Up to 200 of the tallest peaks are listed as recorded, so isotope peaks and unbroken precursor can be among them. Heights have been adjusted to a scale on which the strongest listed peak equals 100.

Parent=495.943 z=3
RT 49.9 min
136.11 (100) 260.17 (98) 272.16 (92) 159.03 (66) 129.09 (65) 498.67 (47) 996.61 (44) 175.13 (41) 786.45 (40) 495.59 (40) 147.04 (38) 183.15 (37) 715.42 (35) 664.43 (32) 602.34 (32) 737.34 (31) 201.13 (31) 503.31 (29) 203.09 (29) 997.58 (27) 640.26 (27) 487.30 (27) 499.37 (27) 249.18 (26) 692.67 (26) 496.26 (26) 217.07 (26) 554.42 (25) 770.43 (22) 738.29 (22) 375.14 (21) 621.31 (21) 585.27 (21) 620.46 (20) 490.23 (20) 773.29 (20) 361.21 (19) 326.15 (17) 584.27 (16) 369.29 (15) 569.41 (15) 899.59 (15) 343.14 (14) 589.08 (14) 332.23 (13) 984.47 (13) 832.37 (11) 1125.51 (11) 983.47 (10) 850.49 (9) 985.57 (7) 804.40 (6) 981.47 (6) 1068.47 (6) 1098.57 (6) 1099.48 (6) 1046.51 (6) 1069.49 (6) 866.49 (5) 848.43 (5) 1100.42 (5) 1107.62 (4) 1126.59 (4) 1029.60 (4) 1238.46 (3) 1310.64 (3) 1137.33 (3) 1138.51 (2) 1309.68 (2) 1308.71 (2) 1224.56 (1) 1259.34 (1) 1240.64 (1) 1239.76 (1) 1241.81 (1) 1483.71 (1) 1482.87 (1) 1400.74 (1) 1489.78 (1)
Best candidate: TGSDEPLALVKDLK - 99%
Mods: none; Formula: C65H112N16O23; Explained intensity: 48%; Bonds covered: 13 of 13; Measured neutral mass: 1484.807 Da
Interpreted peaks:
mz,ion
260.17,y(2)
159.03,b(2)
129.09,y(1)-H2O
498.67,y(9)++
996.61,y(9)
786.45,y(7)
147.04,y(1)
715.42,y(6)
664.43,y(12)++
602.34,y(5)
503.31,y(4)
997.58,y(9) M+1
692.67,y(13)++
554.42,y(10)-H2O++
375.14,y(3)
621.31,y(11)++
585.27,y(5)-NH3
361.21,b(4)
584.27,y(5)-H2O
899.59,y(8)
343.14,b(4)-H2O
1125.51,y(10)
983.47,b(10)
866.49,b(9)-H2O
1107.62,y(10)-H2O
1126.59,y(10) M+1
1310.64,y(12)-NH3
1309.68,y(12)-H2O
1240.64,y(11)
1241.81,y(11) M+1

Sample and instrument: Enzymatic digestion was performed using trypsin. Instrument and fragmentation method: Orbitrap Fusion, HCD. Expect fragment mass errors of up to 0.5 m/z.